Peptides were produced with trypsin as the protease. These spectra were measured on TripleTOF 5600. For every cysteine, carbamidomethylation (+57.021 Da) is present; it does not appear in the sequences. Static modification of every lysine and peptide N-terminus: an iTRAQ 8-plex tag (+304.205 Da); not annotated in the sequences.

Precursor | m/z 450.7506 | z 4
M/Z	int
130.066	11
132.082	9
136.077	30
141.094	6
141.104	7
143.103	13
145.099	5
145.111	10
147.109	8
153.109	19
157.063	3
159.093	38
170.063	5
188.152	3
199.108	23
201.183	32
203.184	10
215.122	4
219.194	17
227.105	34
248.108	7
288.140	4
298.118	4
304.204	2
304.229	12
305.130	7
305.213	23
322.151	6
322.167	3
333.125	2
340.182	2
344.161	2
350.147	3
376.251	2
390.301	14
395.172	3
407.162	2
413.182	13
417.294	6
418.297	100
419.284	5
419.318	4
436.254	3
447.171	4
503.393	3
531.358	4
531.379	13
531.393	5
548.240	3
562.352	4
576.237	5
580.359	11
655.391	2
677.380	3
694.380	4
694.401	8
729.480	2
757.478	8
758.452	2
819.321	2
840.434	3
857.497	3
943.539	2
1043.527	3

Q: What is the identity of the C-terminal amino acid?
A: The residue is lysine (K).

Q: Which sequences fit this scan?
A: LLPEWYNEK
Probability correct: 0.99

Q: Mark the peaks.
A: 136.077: Y immonium; 159.093: W immonium; 305.213: tag ion; 390.301: a1+; 395.172: int. PEW-H2O; 413.182: int. PEW; 418.297: b1+; 503.393: a2+; 531.379: b2+; 562.352: y2-H2O+; 580.359: y2+; 677.380: y3-NH3+; 694.401: y3+; 729.480: a4+; 757.478: b4+; 840.434: y4-NH3+; 943.539: b5+; 1043.527: y5+

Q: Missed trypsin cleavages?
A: None.

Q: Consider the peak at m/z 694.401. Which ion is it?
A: The ion at m/z 694.401 is y3+, corresponding to the last 3 residues (NEK), charge 1+.

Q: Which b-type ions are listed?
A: b1, b2, b4 and b5.

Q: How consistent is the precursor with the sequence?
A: The calculated m/z is 450.7593, so the error is -19.2 ppm.